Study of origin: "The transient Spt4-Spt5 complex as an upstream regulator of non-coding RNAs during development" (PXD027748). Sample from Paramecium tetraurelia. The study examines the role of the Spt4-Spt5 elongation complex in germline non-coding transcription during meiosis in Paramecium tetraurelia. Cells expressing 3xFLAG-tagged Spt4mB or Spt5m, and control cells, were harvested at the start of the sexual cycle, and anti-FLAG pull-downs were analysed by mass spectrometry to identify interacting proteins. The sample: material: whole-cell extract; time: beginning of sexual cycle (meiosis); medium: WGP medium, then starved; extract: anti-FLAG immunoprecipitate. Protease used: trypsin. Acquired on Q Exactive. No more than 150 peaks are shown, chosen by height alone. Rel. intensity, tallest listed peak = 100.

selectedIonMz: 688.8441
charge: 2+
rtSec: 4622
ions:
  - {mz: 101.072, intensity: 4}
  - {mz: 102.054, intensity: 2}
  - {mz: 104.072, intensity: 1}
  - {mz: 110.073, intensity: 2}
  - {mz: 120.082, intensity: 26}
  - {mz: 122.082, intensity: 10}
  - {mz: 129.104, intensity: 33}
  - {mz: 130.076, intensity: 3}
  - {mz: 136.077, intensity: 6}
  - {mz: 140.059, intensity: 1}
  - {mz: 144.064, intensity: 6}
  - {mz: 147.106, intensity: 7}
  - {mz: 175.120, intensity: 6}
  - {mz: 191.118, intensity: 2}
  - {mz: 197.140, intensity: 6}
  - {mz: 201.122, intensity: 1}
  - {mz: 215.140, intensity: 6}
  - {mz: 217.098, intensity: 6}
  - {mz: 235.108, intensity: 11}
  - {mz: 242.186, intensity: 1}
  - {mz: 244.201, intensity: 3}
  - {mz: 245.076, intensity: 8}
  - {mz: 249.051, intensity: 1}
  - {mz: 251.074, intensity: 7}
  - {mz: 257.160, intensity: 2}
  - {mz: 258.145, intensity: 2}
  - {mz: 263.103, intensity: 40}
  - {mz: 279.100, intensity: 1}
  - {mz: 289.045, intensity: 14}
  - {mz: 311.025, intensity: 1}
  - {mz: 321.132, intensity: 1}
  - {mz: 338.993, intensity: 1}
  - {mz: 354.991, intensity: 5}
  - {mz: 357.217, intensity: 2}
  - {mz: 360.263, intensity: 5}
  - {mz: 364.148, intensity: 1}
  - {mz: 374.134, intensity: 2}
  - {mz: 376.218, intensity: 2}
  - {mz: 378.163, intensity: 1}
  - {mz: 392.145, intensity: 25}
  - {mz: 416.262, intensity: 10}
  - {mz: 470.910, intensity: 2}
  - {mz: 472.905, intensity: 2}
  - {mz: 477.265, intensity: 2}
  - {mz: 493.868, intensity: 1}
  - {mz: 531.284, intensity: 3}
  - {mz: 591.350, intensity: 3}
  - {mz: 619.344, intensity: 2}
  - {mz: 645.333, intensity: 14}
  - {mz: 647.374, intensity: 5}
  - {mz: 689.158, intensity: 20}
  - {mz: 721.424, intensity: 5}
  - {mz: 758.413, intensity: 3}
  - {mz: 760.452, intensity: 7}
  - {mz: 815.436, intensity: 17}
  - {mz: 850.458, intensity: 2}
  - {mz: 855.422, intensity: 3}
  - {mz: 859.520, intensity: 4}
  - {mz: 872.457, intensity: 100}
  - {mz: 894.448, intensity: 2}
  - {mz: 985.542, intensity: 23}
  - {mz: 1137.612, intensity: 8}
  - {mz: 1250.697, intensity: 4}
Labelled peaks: y8 872.457, b2 263.103, immonium F 120.082, b3 392.145, y9 985.542, y7 815.436, y5 645.333, a2 235.108, y3 416.262, int DE 245.076, y1 175.120, immonium Q 101.072, y4 531.284, y8-NH3 855.422, y6 758.413, immonium E 102.054, b3-H2O 374.134, a3 364.148
Possible peptides: {"FDEIGGLNDQLR": 0.99}
Modifications: none
Molecular formula: C59H93N17O21
Calculated mass: 1375.6732 Da
Explained intensity: 59%
Cleavages seen: 9 of 11
Order taken from the database: F1-D2, Q10-L11